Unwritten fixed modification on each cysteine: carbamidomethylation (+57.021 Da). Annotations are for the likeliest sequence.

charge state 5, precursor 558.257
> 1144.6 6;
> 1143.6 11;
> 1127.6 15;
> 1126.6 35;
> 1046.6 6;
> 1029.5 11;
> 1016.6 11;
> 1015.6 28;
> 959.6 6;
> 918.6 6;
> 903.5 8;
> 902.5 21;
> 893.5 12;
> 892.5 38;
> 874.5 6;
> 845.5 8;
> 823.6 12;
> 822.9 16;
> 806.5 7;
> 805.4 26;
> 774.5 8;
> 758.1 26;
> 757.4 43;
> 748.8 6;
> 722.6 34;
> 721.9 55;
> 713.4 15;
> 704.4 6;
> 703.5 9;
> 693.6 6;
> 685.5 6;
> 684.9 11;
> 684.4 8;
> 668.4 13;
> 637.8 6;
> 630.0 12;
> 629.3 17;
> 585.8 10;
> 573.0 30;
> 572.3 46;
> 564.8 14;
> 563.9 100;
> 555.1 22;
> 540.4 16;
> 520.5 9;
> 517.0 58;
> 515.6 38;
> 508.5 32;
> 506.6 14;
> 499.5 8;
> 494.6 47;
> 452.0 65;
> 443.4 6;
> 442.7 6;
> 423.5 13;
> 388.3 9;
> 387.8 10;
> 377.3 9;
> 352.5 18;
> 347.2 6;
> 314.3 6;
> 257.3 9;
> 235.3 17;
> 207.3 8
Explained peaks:
563.9: y9++
452.0: b9++
721.9: y12++
572.3: b11++
757.4: y13++
515.6: y8++
892.5: y7
1126.6: y9
508.5: b10++
1015.6: b10
805.4: y6
902.5: b9
352.5: b6++
540.4: y4
1127.6: y9 13C
668.4: y5
423.5: b8++
893.5: y7 13C
1143.6: b11
1016.6: b10 13C
1029.5: y8
387.8: b7++
703.5: b6
377.3: y3
903.5: b9 13C
845.5: b8
774.5: b7
806.5: y6 13C
637.8: b12++
314.3: b3-H2O
1144.6: b11 13C
Putative peptide: PSFSFHAAGLQMAGQMPHSHQYSDR - 0.99
Modified residues: none
Matched intensity: 61%
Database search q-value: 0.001
Taxon: Homo sapiens
Measured neutral mass: 2786.249 Da
Order not fixed by the main ion series: P1-H6, G14-M16, S23-R25

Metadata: organism=Homo sapiens. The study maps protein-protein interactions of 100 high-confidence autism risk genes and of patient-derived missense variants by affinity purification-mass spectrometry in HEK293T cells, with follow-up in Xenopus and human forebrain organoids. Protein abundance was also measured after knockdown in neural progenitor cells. Experimental condition: method: Orbitrap Fusion Lumos, label-free. The proteins underwent trypsin digestion. Fragmentation = HCD. Fragments were measured at unit resolution, so match them within 0.5 m/z.